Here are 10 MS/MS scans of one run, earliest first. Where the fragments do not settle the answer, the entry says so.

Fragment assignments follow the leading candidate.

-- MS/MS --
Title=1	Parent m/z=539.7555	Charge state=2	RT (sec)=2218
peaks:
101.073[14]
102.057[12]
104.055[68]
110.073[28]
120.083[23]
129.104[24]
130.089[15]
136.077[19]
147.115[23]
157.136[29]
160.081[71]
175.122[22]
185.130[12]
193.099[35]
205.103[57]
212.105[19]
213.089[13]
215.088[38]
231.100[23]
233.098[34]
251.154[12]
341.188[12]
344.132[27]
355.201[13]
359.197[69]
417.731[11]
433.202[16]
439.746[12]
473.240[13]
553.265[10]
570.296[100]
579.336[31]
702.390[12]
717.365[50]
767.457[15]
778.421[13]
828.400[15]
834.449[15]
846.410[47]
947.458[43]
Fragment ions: 102.057 immonium E; 104.055 immonium M; 120.083 immonium F; 129.104 y1-H2O; 130.089 y1-NH3; 147.115 y1; 205.103 a2; 212.105 int. PN; 213.089 int. PD; 215.088 b2-H2O; 231.100 int. TE; 233.098 b2; 341.188 y3-H2O; 344.132 b3-H2O; 359.197 y3; 473.240 y4; 553.265 y5-NH3; 570.296 y5; 717.365 y6; 828.400 y7-H2O; 846.410 y7; 947.458 y8
Plausible peptides:
  MTEFPNPDK, probability 0.99
Mods: none
Formula: C47H71N11O16S
Monoisotopic mass: 1077.4801 Da
Explained intensity: 66%
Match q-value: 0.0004

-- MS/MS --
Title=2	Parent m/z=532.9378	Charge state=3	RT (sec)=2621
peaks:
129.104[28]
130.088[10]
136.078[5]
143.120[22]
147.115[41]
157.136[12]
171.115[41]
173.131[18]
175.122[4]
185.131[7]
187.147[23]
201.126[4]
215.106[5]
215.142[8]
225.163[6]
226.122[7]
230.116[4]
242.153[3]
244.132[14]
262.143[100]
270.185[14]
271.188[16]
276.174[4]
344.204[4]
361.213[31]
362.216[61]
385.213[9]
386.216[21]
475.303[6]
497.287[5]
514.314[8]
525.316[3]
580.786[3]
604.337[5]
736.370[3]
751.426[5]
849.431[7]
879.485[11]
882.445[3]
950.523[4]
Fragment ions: 130.088 y1-NH3; 147.115 y1; 201.126 y2-NH3; 882.445 y7
Plausible peptides:
  KWNQASTTWEFAK, probability 0.60

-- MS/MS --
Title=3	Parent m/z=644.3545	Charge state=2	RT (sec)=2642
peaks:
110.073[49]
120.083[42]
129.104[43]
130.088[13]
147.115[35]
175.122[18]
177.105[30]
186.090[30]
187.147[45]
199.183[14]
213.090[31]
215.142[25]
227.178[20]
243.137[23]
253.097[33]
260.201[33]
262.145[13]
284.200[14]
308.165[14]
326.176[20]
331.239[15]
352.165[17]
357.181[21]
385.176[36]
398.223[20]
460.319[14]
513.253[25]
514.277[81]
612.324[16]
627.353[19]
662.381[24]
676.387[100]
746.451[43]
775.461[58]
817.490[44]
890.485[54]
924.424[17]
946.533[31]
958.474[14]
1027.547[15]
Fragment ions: 110.073 immonium H; 120.083 immonium F; 175.122 y1; 352.165 int. HDV; 398.223 b3; 513.253 b4; 514.277 y9 2+; 612.324 b5; 676.387 y6; 775.461 y7; 890.485 y8; 1027.547 y9
Plausible peptides:
  LFHDVPAYIGR, probability 0.99
Mods: none
Formula: C61H90N16O15
Monoisotopic mass: 1286.6772 Da
Explained intensity: 41%
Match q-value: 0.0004

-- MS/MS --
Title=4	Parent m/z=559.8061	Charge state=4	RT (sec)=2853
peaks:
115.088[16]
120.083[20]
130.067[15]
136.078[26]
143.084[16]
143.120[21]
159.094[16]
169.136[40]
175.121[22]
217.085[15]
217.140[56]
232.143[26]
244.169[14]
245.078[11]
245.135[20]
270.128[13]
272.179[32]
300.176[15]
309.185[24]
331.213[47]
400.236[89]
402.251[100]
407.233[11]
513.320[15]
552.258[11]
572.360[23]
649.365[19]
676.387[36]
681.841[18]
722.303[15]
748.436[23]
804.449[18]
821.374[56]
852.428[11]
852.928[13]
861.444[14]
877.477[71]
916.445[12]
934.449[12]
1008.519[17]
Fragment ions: 175.121 y1; 217.085 a2; 232.143 y2; 245.078 b2; 331.213 y3; 402.251 y4; 572.360 y6; 852.428 b16-H2O 2+; 852.928 b16-NH3 2+; 861.444 b16 2+
Plausible peptides:
  DEDNKLQLVHTLNGSGLAVGR, probability 0.90
Mods: none
Formula: C94H158N30O33
Monoisotopic mass: 2235.1608 Da
Explained intensity: 27%
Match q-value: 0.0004

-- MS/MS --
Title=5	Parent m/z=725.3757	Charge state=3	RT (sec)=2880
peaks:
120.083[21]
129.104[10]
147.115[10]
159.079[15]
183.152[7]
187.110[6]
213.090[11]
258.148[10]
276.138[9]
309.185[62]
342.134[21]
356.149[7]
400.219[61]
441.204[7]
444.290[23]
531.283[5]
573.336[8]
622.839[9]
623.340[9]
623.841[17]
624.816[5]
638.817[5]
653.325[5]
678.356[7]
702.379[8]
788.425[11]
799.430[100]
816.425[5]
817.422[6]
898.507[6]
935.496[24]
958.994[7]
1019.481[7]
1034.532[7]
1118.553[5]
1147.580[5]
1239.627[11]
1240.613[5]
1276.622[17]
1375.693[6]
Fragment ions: 120.083 immonium F; 129.104 y1-H2O; 147.115 y1; 159.079 b2; 187.110 int. VS; 213.090 int. PD; 258.148 b3; 342.134 int. PDE; 356.149 int. PEE; 400.219 y7 2+; 441.204 int. PDEV; 444.290 y4; 573.336 y5; 638.817 b12 2+; 653.325 int. PEEPSI; 702.379 y6; 788.425 b8; 799.430 y7; 898.507 y8; 935.496 b9; 958.994 y17 2+; 1147.580 b11; 1239.627 y11; 1276.622 b12; 1375.693 b13
Plausible peptides:
  TGVSSDKIFPDEVPEEPSIK, probability 0.99
Mods: none
Formula: C96H152N22O35
Monoisotopic mass: 2173.0790 Da
Explained intensity: 72%
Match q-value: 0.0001

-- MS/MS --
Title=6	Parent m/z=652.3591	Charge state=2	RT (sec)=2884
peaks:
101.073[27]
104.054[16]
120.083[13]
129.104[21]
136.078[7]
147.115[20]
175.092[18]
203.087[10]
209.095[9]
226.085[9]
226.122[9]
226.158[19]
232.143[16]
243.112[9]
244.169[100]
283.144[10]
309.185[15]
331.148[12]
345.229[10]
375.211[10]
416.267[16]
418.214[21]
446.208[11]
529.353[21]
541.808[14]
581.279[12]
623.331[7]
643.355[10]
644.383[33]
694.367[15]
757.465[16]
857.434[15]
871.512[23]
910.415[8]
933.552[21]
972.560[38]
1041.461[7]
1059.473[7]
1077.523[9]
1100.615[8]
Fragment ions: 101.073 immonium Q; 104.054 immonium M; 175.092 a2; 203.087 b2; 232.143 y2; 331.148 b3; 345.229 y3; 416.267 y4; 529.353 y5; 541.808 y10-H2O 2+; 644.383 y6; 757.465 y7; 871.512 y8; 972.560 y9; 1100.615 y10
Plausible peptides:
  MAQTNLDLALGR with an M+1 precursor, probability 0.90
Mods: none
Formula: C54H95N17O18S
Monoisotopic mass: 1301.6762 Da
Explained intensity: 42%

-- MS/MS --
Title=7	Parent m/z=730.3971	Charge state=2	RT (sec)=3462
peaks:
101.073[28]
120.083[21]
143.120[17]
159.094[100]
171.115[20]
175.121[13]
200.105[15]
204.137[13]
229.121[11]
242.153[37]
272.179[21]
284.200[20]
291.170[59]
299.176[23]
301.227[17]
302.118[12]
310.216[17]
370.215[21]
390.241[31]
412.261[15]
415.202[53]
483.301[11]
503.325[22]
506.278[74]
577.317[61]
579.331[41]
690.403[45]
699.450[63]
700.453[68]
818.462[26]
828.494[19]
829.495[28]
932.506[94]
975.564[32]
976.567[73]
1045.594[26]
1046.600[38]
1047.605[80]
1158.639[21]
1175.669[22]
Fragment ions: 101.073 immonium Q; 159.094 immonium W; 175.121 y1; 229.121 b2; 415.202 b3; 506.278 y4; 577.317 y5; 690.403 y6; 818.462 y7; 932.506 y8; 1045.594 y9
Plausible peptides:
  IDWINQLAPYAR, probability 0.99
Mods: none
Formula: C68H102N18O18
Monoisotopic mass: 1458.7619 Da
Explained intensity: 38%
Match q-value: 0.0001
Probable co-eluting peptide: LGIQAFEPVLVSGK/2 at m/z 729.43, with 171.115 b2; 204.137 y2; 284.200 b3; 291.170 y3; 390.241 y4; 412.261 b4; 483.301 b5; 503.325 y5; 699.450 y7; 828.494 y8; 975.564 y9; 1046.600 y10

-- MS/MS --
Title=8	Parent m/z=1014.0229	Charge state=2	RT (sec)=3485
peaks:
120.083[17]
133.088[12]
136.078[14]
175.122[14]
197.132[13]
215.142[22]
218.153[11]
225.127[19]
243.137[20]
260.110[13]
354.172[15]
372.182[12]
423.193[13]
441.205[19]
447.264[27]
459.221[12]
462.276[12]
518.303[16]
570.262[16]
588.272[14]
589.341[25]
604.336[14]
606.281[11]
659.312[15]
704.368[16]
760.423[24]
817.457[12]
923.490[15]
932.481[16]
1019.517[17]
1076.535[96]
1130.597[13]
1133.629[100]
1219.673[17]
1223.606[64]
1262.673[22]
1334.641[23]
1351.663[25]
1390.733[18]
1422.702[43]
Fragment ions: 136.078 immonium Y; 175.122 y1; 604.336 y5; 760.423 y7; 923.490 y8; 1133.629 y10; 1262.673 y11; 1390.733 y12
Plausible peptides:
  VGYGIM(ox)QEPLYGVMQAVR, probability 0.90
Mods: oxidation on M6
Formula: C90H143N23O26S2
Monoisotopic mass: 2026.0016 Da
Explained intensity: 25%
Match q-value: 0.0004
Probable co-eluting peptide: ELESFAQFGSDLDAATQAK/2 at m/z 1014.50, with 218.153 y2; 243.137 b2; 372.182 b3; 447.264 y4; 518.303 y5; 589.341 y6; 606.281 b5; 704.368 y7; 817.457 y8; 932.481 y9; 1019.517 y10; 1076.535 y11; 1223.606 y12; 1351.663 y13; 1422.702 y14

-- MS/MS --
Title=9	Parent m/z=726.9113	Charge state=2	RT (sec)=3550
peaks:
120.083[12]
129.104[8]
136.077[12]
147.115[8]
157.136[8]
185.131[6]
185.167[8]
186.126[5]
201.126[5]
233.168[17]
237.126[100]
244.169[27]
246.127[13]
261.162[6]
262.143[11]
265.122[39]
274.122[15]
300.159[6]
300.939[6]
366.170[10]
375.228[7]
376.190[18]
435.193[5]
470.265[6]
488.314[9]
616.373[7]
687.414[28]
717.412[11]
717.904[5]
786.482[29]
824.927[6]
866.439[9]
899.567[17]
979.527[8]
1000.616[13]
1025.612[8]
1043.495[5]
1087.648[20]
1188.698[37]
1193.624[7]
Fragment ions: 129.104 y1-H2O; 136.077 immonium Y; 147.115 y1; 237.126 a2; 262.143 y2; 265.122 b2; 366.170 b3; 375.228 y3; 435.193 b4-H2O; 488.314 y4; 616.373 y5; 687.414 y6; 717.904 prec-H2O 2+; 786.482 y7; 899.567 y8; 1000.616 y9; 1087.648 y10; 1188.698 y11
Plausible peptides:
  TYTSTLVAQLLDK, probability 0.99
Mods: none
Formula: C65H109N15O22
Monoisotopic mass: 1451.7872 Da
Explained intensity: 63%
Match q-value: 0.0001
Probable co-eluting peptide: LADIGSDHAYLPVNLLLNDK/3 at m/z 727.74, with 185.131 b2; 300.159 b3; 376.190 y3; 470.265 b5; 1025.612 y9; 1043.495 b10

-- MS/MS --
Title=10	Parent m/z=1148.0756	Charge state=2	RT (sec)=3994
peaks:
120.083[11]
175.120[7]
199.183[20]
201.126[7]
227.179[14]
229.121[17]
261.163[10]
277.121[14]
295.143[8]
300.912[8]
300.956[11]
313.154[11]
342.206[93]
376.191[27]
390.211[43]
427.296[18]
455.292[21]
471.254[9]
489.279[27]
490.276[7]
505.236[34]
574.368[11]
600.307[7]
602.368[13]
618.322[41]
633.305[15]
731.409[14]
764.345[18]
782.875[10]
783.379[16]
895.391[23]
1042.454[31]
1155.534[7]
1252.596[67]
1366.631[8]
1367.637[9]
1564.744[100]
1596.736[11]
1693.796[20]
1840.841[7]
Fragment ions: 120.083 immonium F; 175.120 y1; 199.183 a2; 201.126 int. ID-CO; 227.179 b2; 229.121 int. ID; 261.163 int. LF; 277.121 int. FE; 295.143 int. PTN-H2O; 313.154 int. PTN; 342.206 b3; 376.191 int. DLF; 390.211 y4; 427.296 a4; 455.292 b4; 489.279 int. IDLF; 505.236 y5; 574.368 a5; 602.368 b5; 633.305 y6; 731.409 b6; 764.345 y7; 782.875 y14 2+; 783.379 y14 2+ isotope; 895.391 y8; 1042.454 y9; 1155.534 y10; 1252.596 y11; 1366.631 y12; 1367.637 y12 isotope; 1564.744 y14; 1693.796 y15; 1840.841 y16
Plausible peptides:
  LIDLFEPTNPIFMMQDSGAR, probability 0.99
Mods: none
Formula: C102H159N25O31S2
Monoisotopic mass: 2294.1075 Da
Explained intensity: 89%
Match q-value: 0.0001

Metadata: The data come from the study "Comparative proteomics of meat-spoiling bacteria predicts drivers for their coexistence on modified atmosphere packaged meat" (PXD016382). Digestion enzyme: trypsin. Run on Q Exactive HF-X, fragmented with HCD.